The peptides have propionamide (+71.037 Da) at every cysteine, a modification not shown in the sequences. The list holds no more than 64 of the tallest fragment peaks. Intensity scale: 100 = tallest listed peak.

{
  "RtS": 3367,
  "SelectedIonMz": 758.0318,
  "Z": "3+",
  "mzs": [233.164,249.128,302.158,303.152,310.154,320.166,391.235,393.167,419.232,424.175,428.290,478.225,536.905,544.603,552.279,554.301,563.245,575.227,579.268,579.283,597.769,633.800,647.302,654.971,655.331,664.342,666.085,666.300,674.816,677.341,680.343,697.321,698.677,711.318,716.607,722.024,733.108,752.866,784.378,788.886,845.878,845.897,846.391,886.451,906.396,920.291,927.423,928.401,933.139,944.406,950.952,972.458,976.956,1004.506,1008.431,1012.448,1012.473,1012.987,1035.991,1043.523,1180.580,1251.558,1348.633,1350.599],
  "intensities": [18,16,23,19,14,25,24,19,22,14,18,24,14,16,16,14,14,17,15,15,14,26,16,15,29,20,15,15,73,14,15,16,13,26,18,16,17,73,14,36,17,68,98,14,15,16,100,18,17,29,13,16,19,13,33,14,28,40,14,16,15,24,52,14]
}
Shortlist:
  FTAVYDAGVPGHLCDGQWHK, probability 99%
Modified residues: only the fixed ones | Formula: C103H146N28O29S | Monoisotopic mass: 2271.0531 Da | Error: +9.0 ppm | Share of listed intensity explained: 42% | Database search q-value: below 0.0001 | Species: Homo sapiens | Order taken from the database: F1-T2, G8-V9, H12-L13, C14-D15, G16-K20
Matched peaks: b2 (249.128), b3 (320.166), a4 (391.235), b4 (419.232), internal PGHLC (579.268), y9++ (597.769), y5 (655.331), y11-NH3++ (666.300), y11++ (674.816), b6 (697.321), y13++ (752.866), y15++ (845.897), y16++ (927.423), y7 (944.406), y17++ (976.956), y18++ (1012.473), y10 (1251.558), y11 (1348.633)

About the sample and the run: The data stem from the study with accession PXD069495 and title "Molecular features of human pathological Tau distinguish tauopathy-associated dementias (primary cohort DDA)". Sample source (organism): Homo sapiens. Experimental condition: material: cerebral cortex; clinical group: chronic traumatic encephalopathy; extract: sarkosyl-insoluble fraction. Digestion of the proteins employed trypsin. Measurements were performed with timsTOF Pro as the instrument.